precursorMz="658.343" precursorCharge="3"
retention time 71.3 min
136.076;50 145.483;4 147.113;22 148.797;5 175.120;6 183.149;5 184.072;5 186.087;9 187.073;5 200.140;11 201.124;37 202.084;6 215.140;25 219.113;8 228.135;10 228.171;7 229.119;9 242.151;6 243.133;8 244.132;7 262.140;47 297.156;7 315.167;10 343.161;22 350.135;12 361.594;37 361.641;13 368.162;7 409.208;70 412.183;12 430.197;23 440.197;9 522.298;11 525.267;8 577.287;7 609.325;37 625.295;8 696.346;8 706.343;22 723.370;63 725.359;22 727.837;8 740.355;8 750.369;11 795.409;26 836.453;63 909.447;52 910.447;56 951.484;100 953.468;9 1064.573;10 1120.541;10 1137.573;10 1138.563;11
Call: VKEGYFANIDINSLFDK (near certain, 99%)
PTMs: none
Calculated mass: 1971.9942 Da
Intensity explained: 77%
Protein: PH domain-containing protein DDB_G0275795 (DDB_G0275795, Q1ZXL0)
Protein's organism: Dictyostelium discoideum
Residues the ladder does not order: V1-K2, E3-A7
Identified fragments:
136.076  imm. Y
147.113  y1
184.072  internal NS-H2O
186.087  internal AN
187.073  internal EG
200.140  internal NI-CO
201.124  internal SL
202.084  internal NS
219.113  internal FA
228.135  internal NI
228.171  b2
229.119  internal ID
244.132  y2-H2O
262.140  y2
297.156  internal KEG-H2O
315.167  internal KEG
343.161  internal NID
350.135  internal EGY
368.162  internal GYF
409.208  y3
430.197  internal DINS
522.298  y4
609.325  y5
723.370  y6
795.409  b7
836.453  y7
909.447  b8
910.447  b8 13C
951.484  y8
1064.573  y9
1120.541  b10-NH3
1137.573  b10

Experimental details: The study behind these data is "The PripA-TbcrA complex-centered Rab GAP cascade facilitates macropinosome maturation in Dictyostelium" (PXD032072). The biological material was derived from Dictyostelium discoideum. Digestion protease: trypsin. The fragmentation method was HCD, and the measurements were made on Q Exactive.